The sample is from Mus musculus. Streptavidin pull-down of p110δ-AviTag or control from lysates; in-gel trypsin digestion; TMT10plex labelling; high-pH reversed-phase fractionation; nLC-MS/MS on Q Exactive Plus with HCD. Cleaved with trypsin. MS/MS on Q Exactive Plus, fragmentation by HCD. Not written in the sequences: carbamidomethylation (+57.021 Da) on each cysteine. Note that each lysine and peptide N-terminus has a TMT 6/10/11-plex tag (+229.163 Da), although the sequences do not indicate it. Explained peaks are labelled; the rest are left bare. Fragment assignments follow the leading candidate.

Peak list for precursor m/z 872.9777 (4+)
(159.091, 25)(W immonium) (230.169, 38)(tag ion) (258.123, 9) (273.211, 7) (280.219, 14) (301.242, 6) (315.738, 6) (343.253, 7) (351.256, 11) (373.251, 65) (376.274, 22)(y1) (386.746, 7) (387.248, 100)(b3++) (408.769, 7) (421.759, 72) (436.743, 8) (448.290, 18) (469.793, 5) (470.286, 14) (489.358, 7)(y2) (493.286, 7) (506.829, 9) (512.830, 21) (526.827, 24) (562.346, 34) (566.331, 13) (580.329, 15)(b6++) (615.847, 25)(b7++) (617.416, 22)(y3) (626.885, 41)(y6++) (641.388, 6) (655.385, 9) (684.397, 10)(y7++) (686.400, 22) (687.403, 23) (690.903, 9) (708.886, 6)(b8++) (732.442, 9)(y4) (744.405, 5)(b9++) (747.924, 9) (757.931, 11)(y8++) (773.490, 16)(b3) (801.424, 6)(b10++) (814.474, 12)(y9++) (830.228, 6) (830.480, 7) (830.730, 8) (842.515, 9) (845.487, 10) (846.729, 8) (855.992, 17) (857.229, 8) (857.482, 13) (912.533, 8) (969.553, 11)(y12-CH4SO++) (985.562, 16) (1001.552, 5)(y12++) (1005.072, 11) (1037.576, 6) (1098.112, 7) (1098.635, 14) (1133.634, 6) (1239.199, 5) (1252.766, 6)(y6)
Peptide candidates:
1) KADCP(ox)IAWANLM(ox)LFDYKDQLK: 0.70
Neutral mass: 3487.882 Da